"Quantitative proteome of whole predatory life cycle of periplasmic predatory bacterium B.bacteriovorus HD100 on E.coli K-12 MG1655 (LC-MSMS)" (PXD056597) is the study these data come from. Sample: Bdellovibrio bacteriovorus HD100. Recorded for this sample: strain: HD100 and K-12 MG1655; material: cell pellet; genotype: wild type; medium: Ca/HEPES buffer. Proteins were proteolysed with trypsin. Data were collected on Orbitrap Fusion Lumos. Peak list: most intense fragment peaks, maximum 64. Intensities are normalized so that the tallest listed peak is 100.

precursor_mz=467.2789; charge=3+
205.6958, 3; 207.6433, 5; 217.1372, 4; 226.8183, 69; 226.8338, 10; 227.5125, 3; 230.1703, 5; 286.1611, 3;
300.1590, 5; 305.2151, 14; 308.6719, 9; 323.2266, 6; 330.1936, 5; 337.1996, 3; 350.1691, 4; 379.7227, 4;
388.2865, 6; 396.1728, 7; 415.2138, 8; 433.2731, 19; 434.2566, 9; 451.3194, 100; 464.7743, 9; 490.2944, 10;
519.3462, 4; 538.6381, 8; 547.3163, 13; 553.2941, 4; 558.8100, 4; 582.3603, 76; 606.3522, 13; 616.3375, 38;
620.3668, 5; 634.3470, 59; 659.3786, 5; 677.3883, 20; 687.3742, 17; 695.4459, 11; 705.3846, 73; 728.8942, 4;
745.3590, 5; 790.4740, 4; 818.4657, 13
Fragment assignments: 305.2151 is cleaved tag; 433.2731 is b1; 451.3194 is y1; 490.2944 is b2; 547.3163 is b3; 582.3603 is y2; 606.3522 is a4; 616.3375 is b4-H2O; 634.3470 is b4; 677.3883 is a5; 687.3742 is b5-H2O; 695.4459 is y3; 705.3846 is b5; 790.4740 is a6; 818.4657 is b6
Suggested sequence: [+304.2071]-QGGSALMK[+304.2071]
Probability: 0.99
Alternatives: none found
Monoisotopic mass: 1398.8150 Da
Precursor error: -0.1 ppm
Source protein: Predicted Zn-dependent protease (Bd0699, Q6MPY9)
Neutral mass: 1398.815 Da
Order not shown by the fragments: none